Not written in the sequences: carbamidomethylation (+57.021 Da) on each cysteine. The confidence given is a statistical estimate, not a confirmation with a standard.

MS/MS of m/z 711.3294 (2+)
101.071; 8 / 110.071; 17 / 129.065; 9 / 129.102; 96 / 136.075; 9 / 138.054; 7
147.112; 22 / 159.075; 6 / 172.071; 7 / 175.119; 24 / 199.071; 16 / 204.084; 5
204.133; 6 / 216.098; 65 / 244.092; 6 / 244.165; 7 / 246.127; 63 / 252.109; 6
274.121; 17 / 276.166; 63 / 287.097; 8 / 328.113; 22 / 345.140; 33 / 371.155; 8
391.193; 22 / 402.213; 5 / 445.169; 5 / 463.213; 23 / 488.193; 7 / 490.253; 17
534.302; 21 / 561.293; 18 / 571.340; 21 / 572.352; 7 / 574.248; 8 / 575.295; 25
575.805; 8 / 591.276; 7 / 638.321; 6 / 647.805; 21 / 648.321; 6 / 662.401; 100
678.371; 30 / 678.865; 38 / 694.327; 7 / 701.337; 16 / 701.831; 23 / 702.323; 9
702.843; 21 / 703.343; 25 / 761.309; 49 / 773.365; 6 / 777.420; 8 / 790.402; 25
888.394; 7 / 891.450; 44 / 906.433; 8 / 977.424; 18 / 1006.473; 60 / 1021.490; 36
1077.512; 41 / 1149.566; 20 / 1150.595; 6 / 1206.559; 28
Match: TNEADTQTAVDTR - high, 99%
PTMs: none | Elemental formula: C55H92N18O26 | Monoisotopic mass: 1420.6430 Da | Error: +0.9 ppm | Intensity explained: 35% | Cleavages seen: 9 of 12 | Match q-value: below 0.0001 | Measured neutral mass: 1420.644 Da | Order not fixed by the main ion series: T1-N2, Q7-T8, A9-V10
Assigned peaks: 175.119 y1 +R; 276.166 y2 +T; 391.193 y3 +D; 561.293 y5 +AV; 790.402 y7 +QT; 891.450 y8 +T; 1006.473 y9 +D; 1077.512 y10 +A; 1206.559 y11 +E; 216.098 b2 +TN; 345.140 b3 +E; 199.071 b2-NH3; 328.113 b3-NH3; 702.323 p-H2O²⁺; 101.071 imm(Q)
Likely interfering peptide: CLKDEDPYVRK (2+), giving 147.112 y1; 274.121 b2; 402.213 b3; 662.401 y5; 761.309 b6; 777.420 y6; 1021.490 y8

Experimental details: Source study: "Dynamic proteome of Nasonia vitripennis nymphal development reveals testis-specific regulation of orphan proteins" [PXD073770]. Biological source: Nasonia vitripennis. Proteolysis: trypsin. Mass spectrometer: Q Exactive HF.